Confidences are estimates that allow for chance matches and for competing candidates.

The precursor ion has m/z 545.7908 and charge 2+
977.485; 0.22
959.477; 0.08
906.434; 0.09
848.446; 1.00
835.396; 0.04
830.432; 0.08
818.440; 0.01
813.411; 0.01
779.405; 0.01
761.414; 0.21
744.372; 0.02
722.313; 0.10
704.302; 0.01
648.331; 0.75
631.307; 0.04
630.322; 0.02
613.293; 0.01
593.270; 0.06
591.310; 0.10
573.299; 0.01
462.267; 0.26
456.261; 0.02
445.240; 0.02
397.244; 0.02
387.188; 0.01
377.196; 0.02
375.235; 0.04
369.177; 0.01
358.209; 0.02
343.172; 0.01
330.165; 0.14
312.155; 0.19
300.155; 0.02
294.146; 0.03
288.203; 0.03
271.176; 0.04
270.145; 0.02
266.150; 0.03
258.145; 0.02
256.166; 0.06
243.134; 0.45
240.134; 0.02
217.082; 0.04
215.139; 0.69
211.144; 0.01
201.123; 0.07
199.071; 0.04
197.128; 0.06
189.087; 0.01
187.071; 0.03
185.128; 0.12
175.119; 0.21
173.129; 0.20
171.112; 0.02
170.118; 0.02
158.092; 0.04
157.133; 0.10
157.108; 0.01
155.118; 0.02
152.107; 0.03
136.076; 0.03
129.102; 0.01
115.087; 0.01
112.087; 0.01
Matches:
- LESLGESSLR (confident)
Molecular formula: C45H79N13O18
Mass error: +0.4 ppm
Bond coverage: 9 of 9
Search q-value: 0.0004
Neutral mass: 1089.567 Da
Residues whose order the peaks leave open: none
Peak annotations: 112.087 R-17 immonium | 157.108 y1-18 | 158.092 y1-17 | 171.112 internal-LG | 173.129 internal-SL-28 | 175.119 y1 | 187.071 internal-GE | 189.087 internal-ES-28 | 199.071 internal-ES-18 | 201.123 internal-SL | 215.139 a2 | 217.082 internal-ES | 240.134 internal-SLG-18 | 243.134 b2 | 258.145 internal-SLG | 271.176 y2-17 | 288.203 y2 | 300.155 internal-LGE | 312.155 b3-18 | 330.165 b3 | 358.209 y3-17 | 375.235 y3 | 387.188 internal-ESLG | 445.240 y4-17 | 462.267 y4 | 573.299 y5-18 | 591.310 y5 | 630.322 y6-18 | 631.307 y6-17 | 648.331 y6 | 761.414 y7 | 830.432 y8-18 | 848.446 y8 | 959.477 y9-18 | 977.485 y9

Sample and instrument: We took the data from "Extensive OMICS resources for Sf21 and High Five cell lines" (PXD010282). The study covers Spodoptera frugiperda and Trichoplusia ni. Conditions of this sample: strain: Sf21; material: cells; extract: tryptic peptides, high pH reversed-phase prefractionated; method: MaxQuant Andromeda peak list, HCD FTMS. The proteins had been digested by trypsin. Fragments with a clear isotope pattern were recalculated as singly charged ions.